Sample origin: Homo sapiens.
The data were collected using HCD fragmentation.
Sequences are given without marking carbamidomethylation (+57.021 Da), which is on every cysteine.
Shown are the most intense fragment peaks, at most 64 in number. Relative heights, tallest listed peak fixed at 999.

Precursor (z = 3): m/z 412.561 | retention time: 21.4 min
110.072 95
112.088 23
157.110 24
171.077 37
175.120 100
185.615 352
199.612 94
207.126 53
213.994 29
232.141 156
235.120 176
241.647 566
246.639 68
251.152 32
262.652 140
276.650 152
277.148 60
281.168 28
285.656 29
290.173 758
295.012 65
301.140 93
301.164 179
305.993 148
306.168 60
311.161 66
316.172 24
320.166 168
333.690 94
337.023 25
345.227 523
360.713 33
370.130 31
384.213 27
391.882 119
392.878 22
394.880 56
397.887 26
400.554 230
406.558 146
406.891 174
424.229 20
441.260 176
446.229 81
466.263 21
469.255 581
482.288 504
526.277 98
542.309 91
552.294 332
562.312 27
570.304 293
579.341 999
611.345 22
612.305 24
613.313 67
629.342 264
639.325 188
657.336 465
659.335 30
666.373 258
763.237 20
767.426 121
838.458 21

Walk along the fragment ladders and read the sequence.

The precursor, m/z 412.561 with charge state 3+, has neutral mass 1234.661 Da.

y ions read from the C-terminal end; the starting point is water plus a proton (19.018):
y1 175.120: +156.102 = R
y2 232.141: +57.021 = G
y3 345.227: +113.086 = L/I
y4 482.288: +137.061 = H
y5 579.341: +97.053 = P
y6 666.373: +87.032 = S
y7 767.426: +101.053 = T
y8 838.458: +71.032 = A
How far from the last y ion to MH+? 397.21 = a gap, left open

b fragments, read from the N-terminus, starting with one proton (1.007):
b(n) 301.164: +300.157 = a gap, left open
b(n) 469.255: +168.091 = tentatively A + P, order unknown
b(n) 570.304: +101.049 = T
b(n) 657.336: +87.032 = S

b 301.164 plus y 838.458 differs from the neutral mass plus two protons by 97.05 = P

Sequence with mass gaps: (300.157 Da)PATSPHLGR. Any L could be I.

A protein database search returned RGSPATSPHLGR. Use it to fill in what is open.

300.157 = RGS (calculated 300.155)
Calculated mass 1234.653 Da; observed 1234.661 Da.

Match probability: 99%
Identified fragments: 175.120: y(1) +R; 232.141: y(2) +G; 345.227: y(3) +L; 482.288: y(4) +H; 241.647: y(4)++; 579.341: y(5) +P; 290.173: y(5)++; 666.373: y(6) +S; 333.690: y(6)++; 767.426: y(7) +T; 384.213: y(7)++; 838.458: y(8) +A; 301.164: b(3) +RGS; 199.612: b(4)++ +P; 469.255: b(5) +A; 570.304: b(6) +T; 285.656: b(6)++; 657.336: b(7) +S; 446.229: b(9)++ +PH; 157.110: y(1)-H2O; 562.312: y(5)-NH3; 552.294: b(6)-H2O; 276.650: b(6)-H2O++; 639.325: b(7)-H2O; 320.166: b(7)-H2O++; 441.260: a(5); 542.309: a(6); 629.342: a(7); 406.558: p-H2O+++; 207.126: internal PH-CO; 235.120: internal PH; 251.152: internal HL; 110.072: imm. H; 112.088: imm. R-NH3; 406.891: p-H2O+++ isotope